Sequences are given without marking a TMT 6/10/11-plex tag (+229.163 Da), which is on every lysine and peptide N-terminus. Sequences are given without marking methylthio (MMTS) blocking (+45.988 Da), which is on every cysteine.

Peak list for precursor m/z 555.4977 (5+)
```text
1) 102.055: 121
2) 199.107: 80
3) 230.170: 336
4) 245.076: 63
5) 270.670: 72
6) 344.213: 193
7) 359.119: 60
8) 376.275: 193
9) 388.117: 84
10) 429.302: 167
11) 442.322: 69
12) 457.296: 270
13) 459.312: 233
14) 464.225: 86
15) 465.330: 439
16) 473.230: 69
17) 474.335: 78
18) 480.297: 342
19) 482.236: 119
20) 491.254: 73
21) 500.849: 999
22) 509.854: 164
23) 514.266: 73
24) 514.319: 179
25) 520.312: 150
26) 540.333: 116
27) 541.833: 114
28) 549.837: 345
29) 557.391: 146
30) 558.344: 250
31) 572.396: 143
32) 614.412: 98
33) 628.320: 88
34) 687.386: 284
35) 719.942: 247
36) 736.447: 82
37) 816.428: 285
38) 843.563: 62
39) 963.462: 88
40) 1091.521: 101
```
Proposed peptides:
1. NLTEEM[+15.9949]AGLDENIAKLT[+79.9663]K	secure, 99%
Formula: C108[13C]12H205N25[15N]3O41PS
Precursor error: -2.4 ppm
Share of listed intensity explained: 72%
Bonds covered: 10 of 17
Neutral mass: 2772.452 Da
Order taken from the database: A7-G8, L9-I13, K15-T17
Peak annotations:
376.28: y1
514.32: y4^2
549.84: y5^2
344.21: b1
457.30: b2
558.34: b3
687.39: b4
816.43: b5
963.46: b6
1091.52: b8
459.31: y2-98
572.40: y3-98
465.33: y4-98^2
500.85: y5-98^2
557.39: y6-98^2
614.41: y7-98^2
736.45: y9-98^2
540.33: b3-18
429.30: a2
245.08: internal-DE
359.12: internal-DEN
102.06: immonium E
230.17: tag ion

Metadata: The origin of the sample is Mus musculus. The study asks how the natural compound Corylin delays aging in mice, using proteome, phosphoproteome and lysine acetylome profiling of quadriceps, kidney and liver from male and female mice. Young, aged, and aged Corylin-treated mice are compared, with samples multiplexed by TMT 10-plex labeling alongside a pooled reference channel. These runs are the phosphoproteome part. Conditions of this sample: strain: C57BL/6J; material: quadriceps muscle; extract: TiO2 phosphopeptide enrichment (acetyl-lysine flow-through); sex: female; mixed groups: young, aged, aged + Corylin, pooled reference. Enzyme used for proteolysis: trypsin. Instrument for these spectra: Orbitrap Fusion Lumos.